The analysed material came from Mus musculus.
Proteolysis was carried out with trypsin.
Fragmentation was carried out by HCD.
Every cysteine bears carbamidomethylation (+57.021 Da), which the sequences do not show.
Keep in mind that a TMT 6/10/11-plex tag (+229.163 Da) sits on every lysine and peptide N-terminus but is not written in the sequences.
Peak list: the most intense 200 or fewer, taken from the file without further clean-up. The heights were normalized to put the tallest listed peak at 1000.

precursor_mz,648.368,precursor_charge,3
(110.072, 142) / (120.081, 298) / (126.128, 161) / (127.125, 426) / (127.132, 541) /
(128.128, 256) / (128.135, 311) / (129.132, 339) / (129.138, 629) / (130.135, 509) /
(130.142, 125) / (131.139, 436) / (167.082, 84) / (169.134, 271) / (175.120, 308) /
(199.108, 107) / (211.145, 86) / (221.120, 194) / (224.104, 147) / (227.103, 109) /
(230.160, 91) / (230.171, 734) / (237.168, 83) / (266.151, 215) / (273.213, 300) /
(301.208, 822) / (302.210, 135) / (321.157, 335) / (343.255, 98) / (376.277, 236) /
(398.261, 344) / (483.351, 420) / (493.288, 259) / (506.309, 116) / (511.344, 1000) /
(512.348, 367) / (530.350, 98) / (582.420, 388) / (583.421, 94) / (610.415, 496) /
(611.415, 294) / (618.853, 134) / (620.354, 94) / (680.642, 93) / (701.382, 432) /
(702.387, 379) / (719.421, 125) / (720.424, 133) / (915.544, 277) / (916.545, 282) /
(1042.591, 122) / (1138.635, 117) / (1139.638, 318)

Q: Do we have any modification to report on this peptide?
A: Yes, the following: phosphorylation on S8.

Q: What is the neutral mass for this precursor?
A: Subtract 1.00728 from the m/z and multiply the result by 3: 1942.082 Da.

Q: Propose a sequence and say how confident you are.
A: APLVPPGS[Phospho]PVVNALFR
Assignment confidence: firm
Also possible: none

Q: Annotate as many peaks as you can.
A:
175.12	y1 +R
506.31	y4 +ALF
620.35	y5 +N
719.42	y6 +V
915.54	y8 +PV
301.21	b1 +A
398.26	b2 +P
511.34	b3 +L
610.42	b4 +V
1138.64	y11-H3PO4
273.21	a1
483.35	a3
582.42	a4
211.15	PL internal
120.08	imm(F)
230.17	cleaved tag
126.13	tag reporter
127.13	tag reporter
127.13	tag reporter
128.13	tag reporter
128.14	tag reporter
129.13	tag reporter
129.14	tag reporter
130.14	tag reporter
130.14	tag reporter
131.14	tag reporter
302.21	b1 13C
512.35	b3 13C
583.42	a4 13C
611.42	b4 13C
916.55	y8 13C

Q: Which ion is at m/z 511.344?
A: Ion b3 is the peak at m/z 511.344: the first 3 residues (APL), charge 1+.

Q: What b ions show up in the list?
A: b1, b2, b3 and b4.